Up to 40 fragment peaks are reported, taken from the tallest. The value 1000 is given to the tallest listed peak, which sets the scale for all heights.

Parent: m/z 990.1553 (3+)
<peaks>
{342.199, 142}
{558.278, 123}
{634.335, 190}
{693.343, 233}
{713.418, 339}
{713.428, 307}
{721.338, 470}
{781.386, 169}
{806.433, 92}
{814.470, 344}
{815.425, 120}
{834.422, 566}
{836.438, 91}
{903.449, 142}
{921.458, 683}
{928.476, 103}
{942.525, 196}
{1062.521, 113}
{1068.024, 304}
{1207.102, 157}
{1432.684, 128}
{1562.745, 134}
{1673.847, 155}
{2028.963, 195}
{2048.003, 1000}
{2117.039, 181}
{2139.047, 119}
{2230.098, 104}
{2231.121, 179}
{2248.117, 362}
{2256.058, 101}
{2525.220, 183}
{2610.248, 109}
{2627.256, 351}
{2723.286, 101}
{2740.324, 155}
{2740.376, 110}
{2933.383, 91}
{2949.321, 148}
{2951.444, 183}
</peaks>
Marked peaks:
713.418 y6
814.470 y7
942.525 y8
781.386 y13++
2048.003 y17
1068.024 y18++
2248.117 y19
2627.256 y22
2740.324 y23
342.199 b3
558.278 b5
721.338 b6
834.422 b7
921.458 b8
2256.058 b19
2723.286 b23
2117.039 y18-H2O
2230.098 y19-H2O
2231.121 y19-NH3
2610.248 y22-NH3
903.449 b8-H2O
693.343 a6
806.433 a7
Likeliest peptide: DILTDYLSPEFIQDM(+15.99)QTQTPEQIVK
Match confidence: 90%
Mods: oxidation on M15; Formula: C131H206N30O46S; Theoretical neutral mass: 2967.4423 Da; Mass error: +0.6 ppm; Intensity explained: 72%; Species: Chryseobacterium nematophagum; Observed mass: 2967.444 Da

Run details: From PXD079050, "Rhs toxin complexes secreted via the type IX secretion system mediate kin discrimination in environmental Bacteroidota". Source organism: Chryseobacterium nematophagum. Sample details: material: culture supernatant (secreted proteins); genotype: wild type; time: overnight culture; extract: TCA precipitation. Protease for the digest: trypsin. The mass spectrometer used for acquisition was timsTOF HT.